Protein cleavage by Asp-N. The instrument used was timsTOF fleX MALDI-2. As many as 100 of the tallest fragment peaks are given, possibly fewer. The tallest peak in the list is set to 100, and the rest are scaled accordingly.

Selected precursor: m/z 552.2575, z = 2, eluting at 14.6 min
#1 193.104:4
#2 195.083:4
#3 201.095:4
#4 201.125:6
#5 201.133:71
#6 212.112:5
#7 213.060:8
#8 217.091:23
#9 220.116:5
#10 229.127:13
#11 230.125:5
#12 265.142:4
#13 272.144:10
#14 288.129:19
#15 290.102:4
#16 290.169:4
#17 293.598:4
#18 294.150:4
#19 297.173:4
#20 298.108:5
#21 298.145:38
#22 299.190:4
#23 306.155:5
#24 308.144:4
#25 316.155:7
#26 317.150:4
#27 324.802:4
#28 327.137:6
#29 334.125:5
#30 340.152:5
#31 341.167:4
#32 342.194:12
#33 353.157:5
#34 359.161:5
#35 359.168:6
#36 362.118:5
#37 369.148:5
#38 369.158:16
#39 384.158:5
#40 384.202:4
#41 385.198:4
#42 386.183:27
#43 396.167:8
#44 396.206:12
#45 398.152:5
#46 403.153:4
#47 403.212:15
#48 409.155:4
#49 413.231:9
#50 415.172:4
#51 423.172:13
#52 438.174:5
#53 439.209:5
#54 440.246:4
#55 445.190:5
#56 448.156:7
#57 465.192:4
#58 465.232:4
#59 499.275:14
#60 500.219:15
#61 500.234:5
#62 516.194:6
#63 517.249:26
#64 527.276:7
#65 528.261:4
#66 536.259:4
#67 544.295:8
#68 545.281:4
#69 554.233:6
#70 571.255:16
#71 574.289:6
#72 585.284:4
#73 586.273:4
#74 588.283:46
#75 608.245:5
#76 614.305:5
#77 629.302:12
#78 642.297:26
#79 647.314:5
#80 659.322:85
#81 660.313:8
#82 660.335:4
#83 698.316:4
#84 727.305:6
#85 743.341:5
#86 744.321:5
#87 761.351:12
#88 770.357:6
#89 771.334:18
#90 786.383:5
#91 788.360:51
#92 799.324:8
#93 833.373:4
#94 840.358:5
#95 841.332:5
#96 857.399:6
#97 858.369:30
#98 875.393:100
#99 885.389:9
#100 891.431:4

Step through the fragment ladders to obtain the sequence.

Precursor record: m/z 552.2575 | charge 2+ | neutral mass 1102.500 Da.

y ladder, starting at 19.018 for water plus a proton, read from the C-terminus:
y? 403.212: +384.194 = a gap of unknown composition
y? 517.249: +114.037 = N
y? 588.283: +71.034 = A
y? 659.322: +71.039 = A
y? 788.360: +129.038 = E
y? 875.393: +87.033 = S
Last y -> MH+ (whole peptide): 228.11 = a gap consistent with D + L/I, or E + V

Start at 1.007 (a proton) and follow the b series from the N-terminus:
b? 316.155: +315.148 = a gap of unknown composition
b? 445.190: +129.035 = E
b? 857.399: +412.209 = a gap of unknown composition
From the final b ion to the full peptide (MH+, water subtracted): 228.10 = a gap consistent with D + L/I, or E + V, or M + P, or N + N

Given the precursor mass, the b ion at 857.399 and the y ion at 403.212 break bonds that are 156.10 apart: R

From these steps alone: (228.11 Da)SEAANR(228.10 Da).

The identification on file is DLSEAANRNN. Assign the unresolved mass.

- DL: calculated 228.111, observed 228.11
- NN: calculated 228.086, observed 228.10
Calculated mass 1102.500 Da; observed 1102.500 Da.

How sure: high
Ion assignments:
875.393	y8
659.322	y6
788.360	y7
588.283	y5
298.145	b3-H2O
858.369	y8-NH3
386.183	y3-NH3
517.249	y4
642.297	y6-NH3
771.334	y7-NH3
571.255	y5-NH3
500.219	y4-NH3
403.212	y3
316.155	b3
201.125	a2
857.399	b8
770.357	y7-H2O
445.190	b4